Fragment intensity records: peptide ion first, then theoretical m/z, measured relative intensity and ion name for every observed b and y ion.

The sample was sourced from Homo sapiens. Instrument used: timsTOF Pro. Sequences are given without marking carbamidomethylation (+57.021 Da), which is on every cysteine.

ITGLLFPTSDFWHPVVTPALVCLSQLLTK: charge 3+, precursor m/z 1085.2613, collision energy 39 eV
{385.245, 34} = b_4
{498.329, 47} = b_5
{645.397, 57} = b_6
{758.385, 49} = b_13(2+)
{802.503, 64} = y_7
{1305.193, 41} = y_23(2+)
{1378.704, 100} = b_12
{1378.728, 47} = y_24(2+)

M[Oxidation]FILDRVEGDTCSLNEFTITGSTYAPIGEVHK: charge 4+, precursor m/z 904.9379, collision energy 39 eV
{390.224, 79} = y_7(2+)
{569.304, 46} = y_5
{682.388, 50} = y_6
{736.891, 100} = y_14(2+)
{779.441, 68} = y_7
{850.478, 67} = y_8
{860.949, 97} = y_16(2+)
{982.492, 79} = y_18(2+)
{1162.565, 62} = y_21(2+)
{1192.567, 30} = b_10
{1201.621, 31} = y_11
{1293.614, 55} = b_11
{1419.652, 49} = b_25(2+)

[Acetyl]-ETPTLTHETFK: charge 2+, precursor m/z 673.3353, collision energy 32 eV
{471.209, 21} = b_4
{584.293, 100} = b_5
{661.330, 67} = y_5
{685.340, 43} = b_6
{762.378, 19} = y_6
{875.462, 39} = y_7

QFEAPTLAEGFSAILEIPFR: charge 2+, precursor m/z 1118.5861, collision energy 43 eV
{276.134, 100} = b_2
{419.240, 50} = y_3
{476.214, 48} = b_4
{532.324, 23} = y_4
{774.451, 5} = y_6
{787.398, 40} = b_7
{858.436, 14} = b_8
{987.478, 55} = b_9
{1044.500, 55} = b_10
{1249.694, 33} = y_11

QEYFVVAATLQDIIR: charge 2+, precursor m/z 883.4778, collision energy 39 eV
{258.108, 60} = b_2
{421.172, 64} = b_3
{516.314, 37} = y_4
{568.240, 100} = b_4
{644.373, 34} = y_5
{667.309, 36} = b_5
{757.457, 38} = y_6
{766.377, 58} = b_6
{837.414, 52} = b_7
{858.504, 37} = y_7
{908.451, 14} = b_8
{929.541, 91} = y_8
{1000.579, 31} = y_9
{1009.499, 28} = b_9
{1099.647, 28} = y_10
{1198.715, 13} = y_11

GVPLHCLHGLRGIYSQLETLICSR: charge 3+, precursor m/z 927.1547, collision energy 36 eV
{332.665, 45} = b_6(2+)
{439.724, 56} = y_7(2+)
{496.266, 61} = y_8(2+)
{664.324, 52} = b_6
{848.446, 80} = y_14(2+)
{878.440, 24} = y_7
{914.466, 86} = b_8
{951.512, 37} = b_17(2+)
{971.488, 100} = b_9
{991.524, 46} = y_8
{1002.028, 61} = y_17(2+)
{1066.557, 33} = b_19(2+)
{1119.583, 36} = y_9
{1138.586, 56} = y_19(2+)